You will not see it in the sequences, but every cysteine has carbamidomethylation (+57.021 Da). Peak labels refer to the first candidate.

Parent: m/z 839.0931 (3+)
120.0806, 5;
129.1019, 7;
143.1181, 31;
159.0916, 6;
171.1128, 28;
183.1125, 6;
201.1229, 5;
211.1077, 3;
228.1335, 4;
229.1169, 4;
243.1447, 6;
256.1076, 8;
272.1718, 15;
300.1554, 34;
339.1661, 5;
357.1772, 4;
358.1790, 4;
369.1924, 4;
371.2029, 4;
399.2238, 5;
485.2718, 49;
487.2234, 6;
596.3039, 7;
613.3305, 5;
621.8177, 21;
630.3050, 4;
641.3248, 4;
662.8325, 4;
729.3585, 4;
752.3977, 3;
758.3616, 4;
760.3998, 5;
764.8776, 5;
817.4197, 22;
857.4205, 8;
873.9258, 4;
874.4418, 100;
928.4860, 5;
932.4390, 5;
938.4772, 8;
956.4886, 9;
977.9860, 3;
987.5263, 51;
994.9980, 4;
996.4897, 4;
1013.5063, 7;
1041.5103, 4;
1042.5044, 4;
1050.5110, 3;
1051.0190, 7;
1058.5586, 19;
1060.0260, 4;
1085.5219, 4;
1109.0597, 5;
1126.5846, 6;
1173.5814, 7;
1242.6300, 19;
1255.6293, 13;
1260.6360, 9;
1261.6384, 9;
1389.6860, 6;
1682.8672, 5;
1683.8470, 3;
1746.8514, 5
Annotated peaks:
120.0806	F immonium
129.1019	y_1-H2O
143.1181	a_2
159.0916	W immonium
171.1128	b_2
201.1229	int. VE-CO
211.1077	int. VE-H2O
228.1335	int. VQ
229.1169	int. VE
243.1447	int. NK
300.1554	b_3
339.1661	int. PSGP
357.1772	int. EVQ
358.1790	int. PM(ox)I
371.2029	int. QNK
399.2238	b_4
485.2718	y_5
487.2234	int. PM(ox)IE
596.3039	y_6-NH3
613.3305	y_6
621.8177	y_12-H2O++
641.3248	b_6
729.3585	b_12++
752.3977	b_7-NH3
760.3998	y_7
764.8776	b_13++
817.4197	y_8
857.4205	y_9-NH3
873.9258	y_16++
874.4418	y_9
987.5263	y_10
994.9980	y_18++
996.4897	b_9-NH3
1013.5063	b_9
1050.5110	y_19-NH3++
1051.0190	y_19-NH3++ 13C
1058.5586	y_11
1126.5846	b_10
1242.6300	y_12-H2O
1255.6293	b_11
1260.6360	y_12
1261.6384	y_12 13C
1389.6860	y_13
1746.8514	y_16
Proposed peptide: AVEVQNKPM(ox)IEW(ox)ALGGFQPSGPK
Est. probability: 85%
Next best: AVEVQNKP(ox)MIEW(ox)ALGGFQPSGPK, probability 5%
Positional isomers that this scan does not fully resolve.
Mods: oxidation on M9 and oxidation on W12
Chemical formula: C113H175N29O34S
Calculated monoisotopic mass: 2514.2577 Da
Share of listed intensity explained: 84%
Bond coverage: 16 of 22
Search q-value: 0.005
From protein: DNA (cytosine-5)-methyltransferase 3A (DNMT3A, Q9Y6K1)
Species: Homo sapiens
Neutral mass: 2514.257 Da

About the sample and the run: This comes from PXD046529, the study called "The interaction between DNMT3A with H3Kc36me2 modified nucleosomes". Species: Homo sapiens. Cross-linking mass spectrometry of recombinant DNMT3A1 (residues 1-427) bound to H3Kc36me2-modified nucleosomes, to map the interfaces between the methyltransferase and the nucleosome. All runs come from one cross-linked complex and are repeat injections or replicates, with no condition groups. Experimental condition: material: recombinant DNMT3A1 (1-427) in complex with H3Kc36me2 nucleosomes; treatment: EDC/sulfo-NHS cross-linking; extract: gel bands above DNMT3A1 1-427, tryptic digest. Proteins were proteolysed with trypsin. Instrument used: Orbitrap Fusion Lumos.